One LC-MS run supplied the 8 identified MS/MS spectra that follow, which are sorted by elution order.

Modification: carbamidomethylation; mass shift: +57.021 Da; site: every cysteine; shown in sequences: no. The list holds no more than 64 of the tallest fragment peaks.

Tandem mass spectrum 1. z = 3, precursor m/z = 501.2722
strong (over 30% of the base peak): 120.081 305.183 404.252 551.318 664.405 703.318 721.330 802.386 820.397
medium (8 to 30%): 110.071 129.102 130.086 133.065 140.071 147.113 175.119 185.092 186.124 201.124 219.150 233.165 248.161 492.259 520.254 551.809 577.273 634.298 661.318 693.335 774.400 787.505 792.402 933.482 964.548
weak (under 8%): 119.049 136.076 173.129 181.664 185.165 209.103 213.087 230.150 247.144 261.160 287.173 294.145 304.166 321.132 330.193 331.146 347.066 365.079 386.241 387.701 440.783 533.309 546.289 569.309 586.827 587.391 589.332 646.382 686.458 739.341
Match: ETVAHGGSVLFVGTK (very high, 99%)
Precursor error: +0.8 ppm
Share of listed intensity explained: 66%
Bond coverage: 9 of 14
Protein match: Small ribosomal subunit protein uS2 (rpsB, P9WH39)
Annotated peaks:
- 110.07: immonium H
- 120.08: immonium F
- 129.10: y1-H2O
- 130.09: y1-NH3
- 147.11: y1
- 173.13: int(TV-CO)
- 201.12: int(TV)
- 209.10: int(AH)
- 213.09: b2-H2O
- 219.15: int(FV-CO)
- 230.15: y2-H2O
- 233.17: int(LF-CO)
- 247.14: int(FV)
- 248.16: y2
- 261.16: int(LF)
- 287.17: y3-H2O
- 304.17: int(FVG)
- 305.18: y3
- 386.24: y4-H2O
- 404.25: y4
- 520.25: b5-H2O
- 533.31: y5-H2O
- 551.32: y5
- 577.27: b6-H2O
- 586.83: y12^2
- 634.30: b7-H2O
- 664.41: y6
- 721.33: b8-H2O
- 739.34: b8
- 820.40: b9-H2O
- 933.48: b10-H2O
- 964.55: y10

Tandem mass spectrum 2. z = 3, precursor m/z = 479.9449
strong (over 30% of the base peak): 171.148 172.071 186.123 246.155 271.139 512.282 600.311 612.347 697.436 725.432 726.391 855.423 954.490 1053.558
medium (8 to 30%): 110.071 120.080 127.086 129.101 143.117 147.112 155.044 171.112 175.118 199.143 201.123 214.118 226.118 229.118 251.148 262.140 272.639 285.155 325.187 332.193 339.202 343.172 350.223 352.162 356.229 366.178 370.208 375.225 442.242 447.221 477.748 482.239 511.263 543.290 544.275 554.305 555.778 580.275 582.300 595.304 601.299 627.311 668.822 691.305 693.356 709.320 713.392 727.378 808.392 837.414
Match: RGEVIGLLGPNGAGK (very high, 99%)
Precursor error: +2.0 ppm
Share of listed intensity explained: 28%
Bond coverage: 8 of 14
Protein match: Doxorubicin resistance ATP-binding protein DrrA (drrA, P9WQL9)
Annotated peaks:
- 129.10: y1-H2O
- 147.11: y1
- 186.12: y2-H2O
- 332.19: y4
- 343.17: b3
- 442.24: b4
- 543.29: y6
- 600.31: y7
- 612.35: b6
- 697.44: a7
- 713.39: y8
- 725.43: b7
Apparently also in the isolation window: LGNVVVEVDHLDK, 3+, precursor 479.60. Ions: b2 171.11, y2 262.14, b3 285.16, y3 375.23, y4 512.28, y5 627.31, y7 855.42, y8 954.49, y9 1053.56

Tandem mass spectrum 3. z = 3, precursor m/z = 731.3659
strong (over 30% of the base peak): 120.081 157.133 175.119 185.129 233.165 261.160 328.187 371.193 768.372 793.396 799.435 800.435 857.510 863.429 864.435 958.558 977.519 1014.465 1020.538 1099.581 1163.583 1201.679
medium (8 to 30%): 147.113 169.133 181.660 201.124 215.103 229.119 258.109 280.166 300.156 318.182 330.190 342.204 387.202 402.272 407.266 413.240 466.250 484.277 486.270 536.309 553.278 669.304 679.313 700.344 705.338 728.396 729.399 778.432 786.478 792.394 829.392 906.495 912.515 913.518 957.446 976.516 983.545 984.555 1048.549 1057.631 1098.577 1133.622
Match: THLMDAVPVTLGQEFSGYAR (high, 90%)
Precursor error: +1.2 ppm
Share of listed intensity explained: 17%
Bond coverage: 9 of 19
Protein match: Fumarate hydratase class II (fumC, P9WN93)
Annotated peaks:
- 120.08: immonium F
- 175.12: y1
- 466.25: y4
- 553.28: y5
- 669.30: b6
- 700.34: y6
- 768.37: b7
- 829.39: y7
- 957.45: y8
- 1014.47: y9
Apparently also in the isolation window: VDLLNQEIEFLK, 2+, precursor 730.90. Ions: y1 147.11, b2 215.10, b3 328.19, y3 407.27, y4 536.31, y6 778.43, y7 906.50, y8 1020.54, y9 1133.62

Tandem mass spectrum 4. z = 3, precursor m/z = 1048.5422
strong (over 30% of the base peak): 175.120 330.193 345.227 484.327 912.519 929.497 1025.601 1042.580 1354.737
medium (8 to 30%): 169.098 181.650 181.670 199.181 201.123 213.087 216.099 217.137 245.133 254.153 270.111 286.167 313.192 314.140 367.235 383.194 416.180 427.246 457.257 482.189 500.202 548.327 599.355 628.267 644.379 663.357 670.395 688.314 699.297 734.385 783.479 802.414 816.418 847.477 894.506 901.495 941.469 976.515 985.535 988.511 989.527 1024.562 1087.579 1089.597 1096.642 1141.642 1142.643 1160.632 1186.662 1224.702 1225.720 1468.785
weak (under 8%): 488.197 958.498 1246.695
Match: KLGVDTDSLLVSQPDTGEQALEIADM(ox)LIR (high, 90%)
Precursor error: -0.6 ppm
Share of listed intensity explained: 45%
Bond coverage: 12 of 28
Protein match: Protein RecA (recA, P9WHJ3)
Annotated peaks:
- 175.12: y1
- 416.18: int(TGEQ)
- 484.33: y4-CH4SO
- 500.20: int(PDTGE)
- 548.33: y4
- 599.36: y5-CH4SO
- 663.36: y5
- 670.40: y6-CH4SO
- 734.39: y6
- 783.48: y7-CH4SO
- 816.42: b8
- 847.48: y7
- 912.52: y8-CH4SO
- 929.50: b9
- 958.50: y8-H2O
- 976.52: y8
- 1024.56: b10-H2O
- 1025.60: y9-CH4SO
- 1042.58: b10
- 1089.60: y9
- 1096.64: y10-CH4SO
- 1141.64: b11
- 1142.64: y10-H2O
- 1160.63: y10
- 1224.70: y11-CH4SO

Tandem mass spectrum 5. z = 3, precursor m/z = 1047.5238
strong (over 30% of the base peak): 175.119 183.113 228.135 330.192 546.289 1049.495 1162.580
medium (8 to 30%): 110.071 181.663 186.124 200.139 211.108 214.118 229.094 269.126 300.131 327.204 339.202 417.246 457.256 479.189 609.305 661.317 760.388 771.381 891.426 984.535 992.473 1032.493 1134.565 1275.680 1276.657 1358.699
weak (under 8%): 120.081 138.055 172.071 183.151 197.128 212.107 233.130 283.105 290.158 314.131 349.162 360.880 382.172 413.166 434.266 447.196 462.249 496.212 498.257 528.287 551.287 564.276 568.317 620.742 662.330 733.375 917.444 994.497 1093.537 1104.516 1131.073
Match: LNVNGGAIAM(ox)GHPLGATGAM(ox)ILGTMVDELER (high, 90%)
Precursor error: +1.0 ppm
Share of listed intensity explained: 55%
Bond coverage: 11 of 30
Protein match: Putative acyltransferase Rv0859 (fadA, O53871)
Annotated peaks:
- 110.07: immonium H
- 172.07: int(NG)
- 175.12: y1
- 186.12: int(NV-CO)
- 200.14: a2
- 211.11: b2-NH3
- 214.12: int(NV)
- 228.14: b2
- 229.09: int(NGG)
- 300.13: int(NGGA)
- 327.20: b3
- 339.20: int(PLGA)
- 417.25: y3
- 546.29: y4
- 609.31: b7-NH3
- 661.32: y5
- 760.39: y6
- 891.43: y7
- 992.47: y8
- 1049.50: y9
- 1162.58: y10
- 1358.70: y12-CH4SO

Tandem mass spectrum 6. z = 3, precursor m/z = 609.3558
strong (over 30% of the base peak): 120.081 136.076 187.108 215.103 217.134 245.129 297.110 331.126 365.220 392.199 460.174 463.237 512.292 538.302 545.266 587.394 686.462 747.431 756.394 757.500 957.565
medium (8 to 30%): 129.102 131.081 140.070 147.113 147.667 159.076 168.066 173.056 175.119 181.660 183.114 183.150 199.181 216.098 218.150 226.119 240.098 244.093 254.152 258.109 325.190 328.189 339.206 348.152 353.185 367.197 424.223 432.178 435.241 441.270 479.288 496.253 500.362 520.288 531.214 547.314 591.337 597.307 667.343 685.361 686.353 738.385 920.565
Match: DVLLLDVTPLSLGIETK (high, 90%)
Precursor error: +0.4 ppm
Share of listed intensity explained: 16%
Bond coverage: 7 of 16
Protein match: Chaperone protein DnaK (dnaK, P9WMJ9)
Annotated peaks:
- 129.10: y1-H2O
- 147.11: y1
- 187.11: a2
- 215.10: b2
- 328.19: b3
- 441.27: b4
- 479.29: y9^2
- 547.31: y5
- 747.43: y7
- 957.57: y9

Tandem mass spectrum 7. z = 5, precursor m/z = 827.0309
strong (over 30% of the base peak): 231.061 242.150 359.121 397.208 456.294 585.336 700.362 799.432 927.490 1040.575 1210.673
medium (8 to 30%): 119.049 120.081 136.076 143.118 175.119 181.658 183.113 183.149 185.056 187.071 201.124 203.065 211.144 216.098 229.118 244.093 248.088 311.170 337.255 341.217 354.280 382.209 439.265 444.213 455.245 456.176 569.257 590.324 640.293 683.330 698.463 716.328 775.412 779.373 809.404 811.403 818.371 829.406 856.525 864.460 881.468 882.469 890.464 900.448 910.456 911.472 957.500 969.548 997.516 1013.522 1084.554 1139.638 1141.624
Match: DDQPLADTANQVALAIRDETVDLQSAGIAVIQVDEPALR (high, 90%)
Precursor error: +1.2 ppm
Share of listed intensity explained: 66%
Bond coverage: 14 of 38
Protein match: 5-methyltetrahydropteroyltriglutamate--homocysteine methyltransferase (metE, P9WK07)
Annotated peaks:
- 175.12: y1
- 183.11: int(TV-H2O)
- 183.15: int(PL-CO)
- 187.07: int(AD)
- 201.12: int(TV)
- 203.07: a2
- 211.14: int(PL)
- 216.10: int(QS)
- 229.12: int(DL)
- 231.06: b2
- 242.15: int(LQ)
- 244.09: int(DQ)
- 341.22: int(VIQ)
- 359.12: b3
- 397.21: int(PLAD)
- 439.27: y4-NH3
- 444.21: int(DLQS)
- 455.25: y8-H2O^2
- 456.18: b4
- 456.29: y4
- 569.26: b5
- 585.34: y5
- 640.29: b6
- 700.36: y6
- 799.43: y7
- 910.46: y8-NH3
- 927.49: y8
- 1040.58: y9
- 1139.64: y10
- 1210.67: y11

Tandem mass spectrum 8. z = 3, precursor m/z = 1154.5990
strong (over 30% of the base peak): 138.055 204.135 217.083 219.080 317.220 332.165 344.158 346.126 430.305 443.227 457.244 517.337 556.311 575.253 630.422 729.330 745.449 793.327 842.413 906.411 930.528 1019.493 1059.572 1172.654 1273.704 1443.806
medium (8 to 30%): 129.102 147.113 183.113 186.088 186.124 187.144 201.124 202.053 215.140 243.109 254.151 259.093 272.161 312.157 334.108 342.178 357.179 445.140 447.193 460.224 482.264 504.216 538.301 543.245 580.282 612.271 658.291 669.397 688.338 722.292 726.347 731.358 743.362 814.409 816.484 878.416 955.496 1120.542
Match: AM(ox)LQDM(ox)AILTGGQVISEEVGLTLENADLSLLGK (very high, 99%)
Precursor error: +2.0 ppm
Share of listed intensity explained: 81%
Bond coverage: 22 of 32
Protein match: Chaperonin GroEL 2 (groEL2, P9WPE7)
Annotated peaks:
- 129.10: y1-H2O
- 147.11: y1
- 183.11: int(IS-H2O)
- 186.09: int(GQ)
- 186.12: y2-H2O
- 187.14: int(LT-CO)
- 201.12: int(IS)
- 204.14: y2
- 215.14: int(LT)
- 217.08: int(SE)
- 219.08: b2
- 243.11: int(GGQ)
- 254.15: int(LTG-H2O)
- 259.09: int(EE)
- 272.16: int(LTG)
- 317.22: y3
- 332.17: b3
- 334.11: int(DM(ox)A)
- 342.18: int(GGQV)
- 344.16: int(TGGQ)
- 346.13: int(SEE)
- 357.18: int(LQD)
- 430.31: y4
- 447.19: int(DM(ox)AI)
- 460.22: b4
- 504.22: int(M(ox)LQD)
- 517.34: y5
- 575.25: b5
- 630.42: y6
- 658.29: b6-CH4SO
- 722.29: b6
- 729.33: b7-CH4SO
- 745.45: y7
- 793.33: b7
- 816.48: y8
- 842.41: b8-CH4SO
- 878.42: a8
- 906.41: b8
- 930.53: y9
- 955.50: b9-CH4SO
- 1019.49: b9
- 1059.57: y10
- 1120.54: b10
- 1172.65: y11
- 1273.70: y12
- 1443.81: y14

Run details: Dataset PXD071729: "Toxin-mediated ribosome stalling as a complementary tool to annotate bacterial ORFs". Sample source (organism): Mycobacterium tuberculosis H37Rv. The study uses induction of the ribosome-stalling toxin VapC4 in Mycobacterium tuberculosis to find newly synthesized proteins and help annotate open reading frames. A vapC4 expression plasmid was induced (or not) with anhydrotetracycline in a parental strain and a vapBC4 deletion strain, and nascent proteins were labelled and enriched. Digestion was done with trypsin. The spectra were recorded on Orbitrap Eclipse.